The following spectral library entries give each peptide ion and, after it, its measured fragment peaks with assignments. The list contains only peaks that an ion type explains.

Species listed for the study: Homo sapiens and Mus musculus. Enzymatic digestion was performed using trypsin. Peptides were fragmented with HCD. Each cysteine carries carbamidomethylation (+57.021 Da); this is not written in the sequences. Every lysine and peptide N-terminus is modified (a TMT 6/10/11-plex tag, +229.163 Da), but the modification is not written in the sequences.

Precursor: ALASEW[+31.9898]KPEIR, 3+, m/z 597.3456
175.119   47 y1
230.170   100 cleaved tag
271.176   10 y2-NH3
273.213   17 a1
288.203   74 y2
301.207   35 b1
414.292   21 b2
485.328   16 b3
497.271   12 y4-NH3
514.298   16 y4
536.803   16 y6-NH3++
537.305   20 y6-NH3++ M+1
572.362   10 b4
638.870   17 b7++
639.371   27 b7++ M+1
701.403   9 b5
751.915   22 b9++
How sure: fairly confident, 90%

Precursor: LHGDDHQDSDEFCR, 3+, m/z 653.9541
110.071   100 Imm-H
175.118   25 y1
230.169   35 cleaved tag
315.257   6 a1
318.122   8 y2-NH3
343.254   13 b1
384.196   8 b5++
425.141   7 internal HGDD
480.311   6 b2
482.215   7 y3
611.257   13 y4
767.383   24 b5
813.316   11 y6
928.341   11 y7
1039.378   7 y8-NH3
1056.401   6 y8
How sure: confident, 99%

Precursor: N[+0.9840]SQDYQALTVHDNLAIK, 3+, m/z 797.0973
110.071   39 Imm-H
136.075   40 Imm-Y
230.170   67 cleaved tag
253.092   29 internal HD
292.129   10 internal YQ
345.197   72 b1
367.137   11 internal HDN
376.275   77 y1
489.359   46 y2
520.308   18 y7++
560.291   11 b3
560.396   60 y3
673.479   21 y4
675.314   100 b4
787.523   40 y5
838.377   37 b5
902.548   39 y6
966.437   34 b6
1037.471   45 b7
1039.601   22 y7
1138.682   10 y8
1150.553   18 b8
1233.592   21 b9-H2O
1251.597   12 b9
1332.653   10 b10-H2O
How sure: confident, 99%

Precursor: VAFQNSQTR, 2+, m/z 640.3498
158.092   8 y1-NH3
175.119   24 y1
230.170   100 cleaved tag
259.139   7 y2-NH3
301.244   24 a1
329.238   26 b1
400.275   24 b2
547.343   20 b3
631.347   7 p-H2O++
631.841   7 p-NH3++
675.398   16 b4
789.442   12 b5
876.475   12 b6
880.423   11 y7
951.458   25 y8
How sure: confident, 99%

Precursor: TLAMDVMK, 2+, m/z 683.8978
230.170   100 cleaved tag
303.222   11 a1
331.217   35 b1
376.275   44 y1
416.306   8 a2
444.301   28 b2
507.315   21 y2
515.337   30 b3
606.383   37 y3
646.378   12 b4
674.885   12 p-H2O++
721.408   16 y4
761.404   58 b5
852.449   17 y5
860.468   15 b6
923.485   19 y6
991.504   9 b7
1036.565   16 y7
How sure: confident, 99%